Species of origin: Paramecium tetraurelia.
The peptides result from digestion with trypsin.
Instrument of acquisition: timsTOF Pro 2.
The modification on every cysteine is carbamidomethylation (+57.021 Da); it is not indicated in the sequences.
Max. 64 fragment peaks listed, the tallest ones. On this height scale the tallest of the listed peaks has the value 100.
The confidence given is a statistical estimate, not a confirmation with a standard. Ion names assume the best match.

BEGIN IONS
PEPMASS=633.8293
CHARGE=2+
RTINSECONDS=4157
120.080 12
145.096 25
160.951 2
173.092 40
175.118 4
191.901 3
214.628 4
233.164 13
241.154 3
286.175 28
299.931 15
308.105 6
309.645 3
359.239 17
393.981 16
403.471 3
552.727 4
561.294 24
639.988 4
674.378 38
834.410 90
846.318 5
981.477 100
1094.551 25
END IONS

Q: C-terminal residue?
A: R = arginine.

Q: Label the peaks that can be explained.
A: 120.080 imm. F, 145.096 a2, 173.092 b2, 175.118 y1, 286.175 b3, 308.105 internal FC, 359.239 y3, 561.294 y5, 674.378 y6, 834.410 y7, 981.477 y8, 1094.551 y9

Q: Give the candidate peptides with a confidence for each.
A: TALFCLSDIAR - secure

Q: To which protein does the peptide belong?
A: Importin N-terminal domain-containing protein (GSPATT00032536001, A0BVW7), residues 650 to 660; number of other genes with the same peptide: 1.